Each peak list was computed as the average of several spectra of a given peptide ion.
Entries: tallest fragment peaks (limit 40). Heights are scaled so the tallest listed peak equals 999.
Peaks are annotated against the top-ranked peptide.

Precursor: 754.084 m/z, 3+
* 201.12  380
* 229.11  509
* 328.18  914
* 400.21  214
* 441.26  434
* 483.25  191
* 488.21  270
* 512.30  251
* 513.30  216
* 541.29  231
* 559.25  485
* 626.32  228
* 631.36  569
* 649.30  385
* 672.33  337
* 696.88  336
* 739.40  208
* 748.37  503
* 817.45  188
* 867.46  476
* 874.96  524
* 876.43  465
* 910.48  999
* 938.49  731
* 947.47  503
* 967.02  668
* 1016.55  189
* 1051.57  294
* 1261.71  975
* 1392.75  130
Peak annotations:
626.32 → y(5)
739.40 → y(6) +L
867.46 → y(7) +Q
938.49 → y(8) +A
1051.57 → y(9) +L
1261.71 → y(11) +PL
631.36 → y(11)^2
1392.75 → y(12) +M
696.88 → y(12)^2
817.45 → y(15)^2 +GAL
874.96 → y(16)^2 +N[Deamidated]
910.48 → y(17)^2 +A
967.02 → y(18)^2 +L
1016.55 → y(19)^2 +V
229.11 → b(2) +DL
328.18 → b(3) +V
441.26 → b(4) +L
512.30 → b(5) +A
201.12 → a(2)
Suggested sequence: DLVLAN[Deamidated]GALMPLLAQLNEHVK
Chance of being right: 0.99
Could also be: nothing close
Modifications: deamidation on N6; Chemical formula: C101H170N26O30S; Calculated monoisotopic mass: 2259.2297 Da; Matched intensity: 70%; Cleavages seen: 12 of 20

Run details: The material is from Zea mays. Fragmentation used: CID.